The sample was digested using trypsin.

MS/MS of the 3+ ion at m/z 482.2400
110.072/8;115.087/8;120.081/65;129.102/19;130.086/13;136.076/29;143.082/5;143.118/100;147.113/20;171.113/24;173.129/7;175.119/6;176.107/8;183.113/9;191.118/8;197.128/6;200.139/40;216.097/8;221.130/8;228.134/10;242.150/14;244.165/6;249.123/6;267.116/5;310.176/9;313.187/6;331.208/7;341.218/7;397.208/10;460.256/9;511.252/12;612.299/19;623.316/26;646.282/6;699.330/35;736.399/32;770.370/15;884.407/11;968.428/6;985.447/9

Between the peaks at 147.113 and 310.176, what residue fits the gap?
The gap amounts to 163.063; the matching residue is tyrosine (Y) at residue mass 163.063.

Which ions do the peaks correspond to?
internal-AA-CO 115.087, immonium F 120.081, y(1)-H2O 129.102, y(1)-NH3 130.086, immonium Y 136.076, internal-AA 143.082, a(2) 143.118, y(1) 147.113, b(2) 171.113, internal-TN 216.097, internal-FT-CO 221.130, b(3) 242.150, internal-FT 249.123, y(2) 310.176, b(4) 313.187, y(3) 397.208, b(5) 460.256, y(4) 511.252, y(5) 612.299, y(6) 699.330, y(7) 770.370, y(8) 884.407, y(9)-NH3 968.428

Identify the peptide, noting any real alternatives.
GLAAFTNASTNSYK, 99%

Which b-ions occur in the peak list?
b2, b3, b4 and b5.

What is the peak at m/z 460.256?
m/z 460.256 corresponds to b(5), i.e. the first 5 residues (GLAAF), charge 1+.

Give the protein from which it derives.
Glutamine synthetase (glnA, P94845, Helicobacter pylori), residues 317 to 330.

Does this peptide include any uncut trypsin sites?
Count: 0.